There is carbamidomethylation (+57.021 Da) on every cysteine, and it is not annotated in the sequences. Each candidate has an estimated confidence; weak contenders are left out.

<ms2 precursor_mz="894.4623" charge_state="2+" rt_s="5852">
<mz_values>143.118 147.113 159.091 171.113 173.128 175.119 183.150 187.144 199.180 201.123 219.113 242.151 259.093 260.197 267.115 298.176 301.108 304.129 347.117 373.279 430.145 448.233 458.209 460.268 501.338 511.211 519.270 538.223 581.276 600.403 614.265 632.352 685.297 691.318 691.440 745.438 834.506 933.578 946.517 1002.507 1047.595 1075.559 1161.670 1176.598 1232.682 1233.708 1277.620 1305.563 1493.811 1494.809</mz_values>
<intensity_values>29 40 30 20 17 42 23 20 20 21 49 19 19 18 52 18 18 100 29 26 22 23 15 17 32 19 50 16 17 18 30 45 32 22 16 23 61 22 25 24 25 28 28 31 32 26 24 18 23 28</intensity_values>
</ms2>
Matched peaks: [(147.113, "y1+"), (260.197, "y2+"), (373.279, "y3+"), (501.338, "y5+"), (600.403, "y6+"), (834.506, "y8+"), (933.578, "y9+"), (1161.670, "y11+"), (1232.682, "y12+"), (1493.811, "y15+"), (267.115, "a2+"), (242.151, "int GAL"), (1494.809, "y15+ M+1")]
Match: YMGGFANNVSFVGALLK (very strong)
Precursor error: +1.4 ppm
Explained intensity: 28%
Bond coverage: 10 of 16
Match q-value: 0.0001
Protein match: NADH dehydrogenase [ubiquinone] 1 beta subcomplex subunit 3 (NDUFB3, Q02365)
Position in protein: 53-69
Measured neutral mass: 1786.910 Da
Stretches of unproven order: Y1-M2, G3-F5, S10-F11, G13-A14

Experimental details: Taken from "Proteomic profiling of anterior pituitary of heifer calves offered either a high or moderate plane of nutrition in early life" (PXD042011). Taxonomy: Bos taurus. Sample conditions: material: anterior pituitary; treatment: high plane of nutrition; time: 21 weeks of age. Protein cleavage by trypsin. Tandem mass spectra were obtained on Q Exactive HF by means of HCD fragmentation.